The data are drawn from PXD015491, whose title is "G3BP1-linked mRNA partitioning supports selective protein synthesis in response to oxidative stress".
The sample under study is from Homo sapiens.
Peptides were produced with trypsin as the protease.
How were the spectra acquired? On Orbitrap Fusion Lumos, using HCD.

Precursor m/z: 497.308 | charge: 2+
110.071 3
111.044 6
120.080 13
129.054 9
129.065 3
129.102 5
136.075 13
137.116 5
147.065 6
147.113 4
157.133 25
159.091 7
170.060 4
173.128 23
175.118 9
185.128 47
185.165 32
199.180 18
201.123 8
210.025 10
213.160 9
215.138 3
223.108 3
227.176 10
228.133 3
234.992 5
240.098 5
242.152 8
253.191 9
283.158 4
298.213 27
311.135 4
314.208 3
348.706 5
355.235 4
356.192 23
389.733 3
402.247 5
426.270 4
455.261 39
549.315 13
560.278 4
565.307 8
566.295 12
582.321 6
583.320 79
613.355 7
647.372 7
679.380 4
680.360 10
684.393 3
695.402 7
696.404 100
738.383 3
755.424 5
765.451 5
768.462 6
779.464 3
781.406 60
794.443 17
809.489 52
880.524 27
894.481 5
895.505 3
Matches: {"LAILQVGNR[+10.0083]": "99%"}
PTMs: a heavy SILAC label on R9 | Molecular formula: C37[13C]6H78N10[15N]4O12 | Theoretical neutral mass: 992.6006 Da | Intensity explained: 56% | Bonds covered: 7 of 8 | Protein match: C-1-tetrahydrofolate synthase, cytoplasmic (MTHFD1, P11586) | Protein positions: 38-46 | Taxon: Homo sapiens | Precursor neutral mass: 992.601 Da
Peak annotations: 356.192 is y3, 455.261 is y4, 228.133 is y4^2+, 583.320 is y5, 696.404 is y6, 348.706 is y6^2+, 880.524 is y8, 185.128 is b2, 298.213 is b3, 809.489 is b8, 566.295 is y5-NH3, 679.380 is y6-NH3, 157.133 is a2, 199.180 is int IL-CO, 227.176 is int IL, 242.152 is int LQ, 355.235 is int ILQ, 426.270 is int AILQ